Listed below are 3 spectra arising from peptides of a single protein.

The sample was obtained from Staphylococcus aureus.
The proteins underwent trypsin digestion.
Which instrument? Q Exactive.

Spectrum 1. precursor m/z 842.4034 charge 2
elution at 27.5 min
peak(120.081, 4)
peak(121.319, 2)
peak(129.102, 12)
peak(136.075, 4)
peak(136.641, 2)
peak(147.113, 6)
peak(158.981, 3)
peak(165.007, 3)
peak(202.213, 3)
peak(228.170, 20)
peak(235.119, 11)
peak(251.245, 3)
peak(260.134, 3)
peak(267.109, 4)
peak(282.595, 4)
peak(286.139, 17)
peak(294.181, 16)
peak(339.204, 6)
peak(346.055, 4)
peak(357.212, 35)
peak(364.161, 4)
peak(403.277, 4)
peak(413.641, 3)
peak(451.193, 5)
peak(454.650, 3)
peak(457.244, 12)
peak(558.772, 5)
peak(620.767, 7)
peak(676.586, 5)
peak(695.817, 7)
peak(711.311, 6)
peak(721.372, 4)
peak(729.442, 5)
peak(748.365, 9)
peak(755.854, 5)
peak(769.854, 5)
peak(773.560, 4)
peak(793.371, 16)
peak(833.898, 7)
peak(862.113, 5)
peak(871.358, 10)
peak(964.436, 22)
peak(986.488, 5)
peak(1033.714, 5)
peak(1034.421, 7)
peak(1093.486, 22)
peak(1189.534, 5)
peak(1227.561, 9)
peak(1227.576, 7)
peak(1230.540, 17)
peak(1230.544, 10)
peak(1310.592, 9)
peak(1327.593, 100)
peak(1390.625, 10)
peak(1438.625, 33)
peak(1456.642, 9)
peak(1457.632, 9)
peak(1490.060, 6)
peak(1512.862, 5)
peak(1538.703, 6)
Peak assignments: y1 +K (147.113); y2 +F (294.181); y3 +Y (457.244); y5 +YQ (748.365); y7 +SE (964.436); y8 +E (1093.486); y9 +H (1230.544); y10 +P (1327.593); y11 +E (1456.642); b2 +VK (228.170); b3 +E (357.212); b10 (1227.561); b11 +Y (1390.625); b11++ (695.817); y1-H2O (129.102); y11-H2O (1438.625); b3-H2O (339.204); internal PH (235.119); internal HE (267.109); internal EPH (364.161); internal PHES (451.193); immonium F (120.081); immonium Y (136.075)
Sequence: VKEPHESEYQYFK
Certainty: 0.99
Close rivals: none in contention

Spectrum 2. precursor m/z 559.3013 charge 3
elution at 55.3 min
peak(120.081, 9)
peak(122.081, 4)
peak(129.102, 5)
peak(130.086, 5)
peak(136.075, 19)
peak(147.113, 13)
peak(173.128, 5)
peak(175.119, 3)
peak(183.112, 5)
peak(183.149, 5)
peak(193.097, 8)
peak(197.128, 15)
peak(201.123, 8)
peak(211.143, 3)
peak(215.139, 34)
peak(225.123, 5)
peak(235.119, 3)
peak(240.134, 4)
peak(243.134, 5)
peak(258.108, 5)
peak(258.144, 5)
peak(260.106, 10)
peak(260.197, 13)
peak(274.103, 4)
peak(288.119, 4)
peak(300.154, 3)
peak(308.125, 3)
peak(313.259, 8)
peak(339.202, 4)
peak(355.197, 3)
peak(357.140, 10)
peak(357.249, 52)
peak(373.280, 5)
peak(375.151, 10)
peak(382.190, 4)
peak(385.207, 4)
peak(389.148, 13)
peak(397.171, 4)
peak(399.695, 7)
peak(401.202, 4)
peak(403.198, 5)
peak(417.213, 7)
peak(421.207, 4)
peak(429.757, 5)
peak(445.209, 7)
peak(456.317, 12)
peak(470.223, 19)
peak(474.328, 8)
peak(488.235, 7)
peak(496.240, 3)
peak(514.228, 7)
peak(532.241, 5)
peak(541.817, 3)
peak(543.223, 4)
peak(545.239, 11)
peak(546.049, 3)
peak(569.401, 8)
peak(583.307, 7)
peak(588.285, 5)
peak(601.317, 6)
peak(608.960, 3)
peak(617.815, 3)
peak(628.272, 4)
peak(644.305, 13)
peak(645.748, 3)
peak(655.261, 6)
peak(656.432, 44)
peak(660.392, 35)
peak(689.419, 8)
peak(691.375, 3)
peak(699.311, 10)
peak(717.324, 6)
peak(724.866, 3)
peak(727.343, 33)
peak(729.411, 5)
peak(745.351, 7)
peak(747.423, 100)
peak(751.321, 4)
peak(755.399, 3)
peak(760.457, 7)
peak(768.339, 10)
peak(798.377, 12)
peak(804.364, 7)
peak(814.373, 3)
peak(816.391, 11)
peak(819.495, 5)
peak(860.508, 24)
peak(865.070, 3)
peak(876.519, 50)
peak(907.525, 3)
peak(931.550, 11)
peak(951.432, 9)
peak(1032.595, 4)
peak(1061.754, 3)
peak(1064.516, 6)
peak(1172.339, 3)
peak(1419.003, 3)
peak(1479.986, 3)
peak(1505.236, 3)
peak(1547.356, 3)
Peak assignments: y1 +K (147.113); y2 +I (260.197); y3 +I (373.280); y4 +T (474.328); y6 +GE (660.392); y7 +S (747.423); y8 +I (860.508); y9 +A (931.550); y10 +T (1032.595); b2 +MQ (260.106); b3 +E (389.148); b5 +VG (545.239); b6 +V (644.305); b7 +T (745.351); b8 +A (816.391); y1-H2O (129.102); y1-NH3 (130.086); y4-H2O (456.317); y7-H2O (729.411); b7-H2O (727.343); b8-H2O (798.377); internal GVT-H2O (240.134); internal GVT (258.144); internal SGE (274.103); internal GET (288.119); internal SGET (375.151); internal EVGV (385.207); internal GETI (401.202)
Sequence: MQEVGVTAISGETIIK
Certainty: 0.99
Close rivals: none in contention
Apparently also in the isolation window: EIGYSIVPLK, charge 2, m/z 559.83; its peaks: b2 (243.134); b3 (300.154); y3 (357.249); y5 (569.401); y6 (656.432); y7 (819.495); y8 (876.519)

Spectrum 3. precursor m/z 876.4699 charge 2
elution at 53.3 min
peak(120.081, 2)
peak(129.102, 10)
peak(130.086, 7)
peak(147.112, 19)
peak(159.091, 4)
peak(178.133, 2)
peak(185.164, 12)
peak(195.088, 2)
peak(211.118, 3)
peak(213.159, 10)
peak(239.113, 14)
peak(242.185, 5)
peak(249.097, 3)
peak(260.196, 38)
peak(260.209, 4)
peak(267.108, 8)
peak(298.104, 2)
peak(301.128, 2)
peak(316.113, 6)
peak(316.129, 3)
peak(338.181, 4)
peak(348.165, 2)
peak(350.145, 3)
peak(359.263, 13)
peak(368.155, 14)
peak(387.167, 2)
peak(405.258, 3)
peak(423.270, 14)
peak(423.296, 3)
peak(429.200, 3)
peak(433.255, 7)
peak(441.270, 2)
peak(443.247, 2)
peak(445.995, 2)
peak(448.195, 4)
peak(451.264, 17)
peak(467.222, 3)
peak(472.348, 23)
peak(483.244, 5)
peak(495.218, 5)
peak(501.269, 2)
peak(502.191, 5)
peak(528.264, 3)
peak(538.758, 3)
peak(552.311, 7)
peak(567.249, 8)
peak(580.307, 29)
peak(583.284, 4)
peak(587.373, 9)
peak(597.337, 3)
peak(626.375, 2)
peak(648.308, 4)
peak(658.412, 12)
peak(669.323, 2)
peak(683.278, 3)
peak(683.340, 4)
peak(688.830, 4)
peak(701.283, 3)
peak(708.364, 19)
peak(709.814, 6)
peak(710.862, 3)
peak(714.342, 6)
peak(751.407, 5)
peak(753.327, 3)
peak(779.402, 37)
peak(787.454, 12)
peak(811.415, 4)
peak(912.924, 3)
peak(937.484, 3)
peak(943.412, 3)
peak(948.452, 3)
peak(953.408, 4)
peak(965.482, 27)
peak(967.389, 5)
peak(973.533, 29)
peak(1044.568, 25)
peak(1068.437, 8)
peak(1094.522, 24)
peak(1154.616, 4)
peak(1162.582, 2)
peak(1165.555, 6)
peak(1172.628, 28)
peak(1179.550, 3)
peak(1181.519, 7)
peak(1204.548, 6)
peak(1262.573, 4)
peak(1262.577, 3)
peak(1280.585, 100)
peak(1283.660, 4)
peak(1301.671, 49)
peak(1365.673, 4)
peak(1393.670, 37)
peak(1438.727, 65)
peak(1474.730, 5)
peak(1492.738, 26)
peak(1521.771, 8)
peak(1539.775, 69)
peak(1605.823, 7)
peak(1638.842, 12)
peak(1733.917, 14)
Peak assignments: y1 +K (147.112); y2 +I (260.196); y3 +V (359.263); y4 +L (472.348); y5 +D (587.373); y6 +A (658.412); y7 +E (787.454); y8 +W (973.533); y9 +A (1044.568); y10 +Q (1172.628); y11 +E (1301.671); y12 +H (1438.727); y13 +T (1539.775); y14 +V (1638.842); b2 +IV (213.159); b4 +TH (451.264); b5 +E (580.307); b6 +Q (708.364); b7 +A (779.402); b8 +W (965.482); b8++ (483.244); b9 +E (1094.522); b10 +A (1165.555); b10++ (583.284); b11 +D (1280.585); b12 +L (1393.670); b13 +V (1492.738); b14 +I (1605.823); y1-H2O (129.102); y1-NH3 (130.086); y2-H2O (242.185); y10-H2O (1154.616); y11-H2O (1283.660); y12-H2O++ (710.862); y13-H2O (1521.771); y14-NH3++ (811.415); b4-H2O (433.255); b8-NH3 (948.452); b9-H2O++ (538.758); b11-H2O (1262.577); b12-NH3++ (688.830); b13-H2O (1474.730); a2 (185.164); a4 (423.270); a5 (552.311); a7 (751.407); a8 (937.484); a12 (1365.673); internal TH-CO (211.118); internal TH (239.113); internal HE-H2O (249.097); internal HE (267.108); internal EAD-H2O (298.104); internal EAD (316.113); internal WE (316.129); internal VTH (338.181); internal THE-H2O (350.145); internal THE (368.155); internal AWE (387.167); internal EADL (429.200); internal DLVI (441.270); internal VTHE (467.222); internal WEAD (502.191); immonium W (159.091)
Sequence: IVTHEQAWEADLVIK
Certainty: 0.99
Close rivals: none in contention

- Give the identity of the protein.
  Alanine dehydrogenase 1 (ald1, P63478).

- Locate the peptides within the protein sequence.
  IVTHEQAWEADLVIK (57-71), VKEPHESEYQYFK (72-84), MQEVGVTAISGETIIK (105-120).

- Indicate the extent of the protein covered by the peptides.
  12% (44 of 372 residues).